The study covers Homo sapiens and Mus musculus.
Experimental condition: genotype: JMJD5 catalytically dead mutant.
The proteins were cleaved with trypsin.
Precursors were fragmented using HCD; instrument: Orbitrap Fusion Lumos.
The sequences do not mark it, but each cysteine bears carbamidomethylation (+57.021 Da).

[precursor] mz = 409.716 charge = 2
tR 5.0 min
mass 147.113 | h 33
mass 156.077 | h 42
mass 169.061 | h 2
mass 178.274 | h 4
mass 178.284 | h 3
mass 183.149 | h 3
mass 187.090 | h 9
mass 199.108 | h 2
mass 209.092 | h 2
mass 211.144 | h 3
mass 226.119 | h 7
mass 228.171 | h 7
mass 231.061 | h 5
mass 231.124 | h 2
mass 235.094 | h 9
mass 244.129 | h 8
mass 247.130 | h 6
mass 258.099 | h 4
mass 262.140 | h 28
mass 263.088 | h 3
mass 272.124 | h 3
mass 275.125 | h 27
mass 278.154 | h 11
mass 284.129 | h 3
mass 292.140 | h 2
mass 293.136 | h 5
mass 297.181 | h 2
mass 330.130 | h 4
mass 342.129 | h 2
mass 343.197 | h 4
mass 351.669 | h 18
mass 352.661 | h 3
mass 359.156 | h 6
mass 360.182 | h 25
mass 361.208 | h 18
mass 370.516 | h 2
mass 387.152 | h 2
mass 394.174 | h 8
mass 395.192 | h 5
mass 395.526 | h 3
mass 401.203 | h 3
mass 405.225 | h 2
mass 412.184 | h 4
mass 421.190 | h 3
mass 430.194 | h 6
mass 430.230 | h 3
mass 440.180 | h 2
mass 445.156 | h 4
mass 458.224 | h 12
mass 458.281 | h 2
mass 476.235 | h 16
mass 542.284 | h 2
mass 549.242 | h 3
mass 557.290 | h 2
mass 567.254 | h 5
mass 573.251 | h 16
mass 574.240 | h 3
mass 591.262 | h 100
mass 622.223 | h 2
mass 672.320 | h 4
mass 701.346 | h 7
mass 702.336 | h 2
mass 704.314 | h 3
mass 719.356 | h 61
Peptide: VKDDVDK, confident
Formula: C34H59N9O14
Bond coverage: 6 of 6
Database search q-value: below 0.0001
Order not fixed by the main ion series: none
Peak identities: y(5) = 591.262, y(6) = 719.356, y(1) = 147.113, y(2) = 262.140, y(6)++ = 360.182, y(3) = 361.208, y(6)-NH3++ = 351.669, y(5)-H2O = 573.251, y(4) = 476.235, b(4) = 458.224, y(2)-H2O = 244.129, y(6)-H2O = 701.346, b(2) = 228.171, int KDD = 359.156, int DD = 231.061, int DDVD = 445.156, b(3) = 343.197, b(6) = 672.320, int DDV = 330.130, b(2)-NH3 = 211.144, y(5)-NH3 = 574.240, a(4) = 430.230, prec-NH3++ = 401.203, b(5) = 557.290, y(6)-NH3 = 702.336